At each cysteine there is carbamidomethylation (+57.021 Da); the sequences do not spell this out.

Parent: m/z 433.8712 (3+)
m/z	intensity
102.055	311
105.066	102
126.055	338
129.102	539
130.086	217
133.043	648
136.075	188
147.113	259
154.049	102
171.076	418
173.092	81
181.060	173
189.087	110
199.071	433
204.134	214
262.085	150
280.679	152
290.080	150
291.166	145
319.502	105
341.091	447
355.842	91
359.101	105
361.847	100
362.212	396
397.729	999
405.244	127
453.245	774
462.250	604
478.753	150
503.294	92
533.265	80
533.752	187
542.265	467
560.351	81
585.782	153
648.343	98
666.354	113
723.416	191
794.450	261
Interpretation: ESCEAYRLSGK
Estimated confidence: confident, 99%
Elemental formula: C53H86N16O20S
Theoretical neutral mass: 1298.5925 Da
Precursor error: -0.6 ppm
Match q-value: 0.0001
Source protein: Contactin-associated protein 1 (CNTNAP1, P78357)
Location: 583-593
Measured neutral mass: 1298.592 Da
Peak assignments: 102.06 = a1, 129.10 = y1-H2O, 130.09 = y1-NH3, 133.04 = imm. C(cam), 136.08 = imm. Y, 147.11 = y1, 189.09 = a2, 199.07 = b2-H2O, 204.13 = y2, 262.09 = internal CE-CO, 280.68 = y5++, 290.08 = internal CE, 291.17 = y3, 359.10 = b3-H2O, 361.85 = y9+++, 362.21 = y6++, 397.73 = y7++, 453.25 = y8-H2O++, 462.25 = y8++, 533.27 = y9-H2O++, 533.75 = y9-NH3++, 542.27 = y9++, 560.35 = y5, 585.78 = y10++, 723.42 = y6, 794.45 = y7

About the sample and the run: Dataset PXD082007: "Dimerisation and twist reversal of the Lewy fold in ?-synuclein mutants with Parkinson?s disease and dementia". The sample derives from Homo sapiens. Sample details: material: brain; extract: sarkosyl-insoluble fraction; method: label-free LC-MS/MS, Q Exactive Plus. Proteins were digested with trypsin. Fragmented by HCD.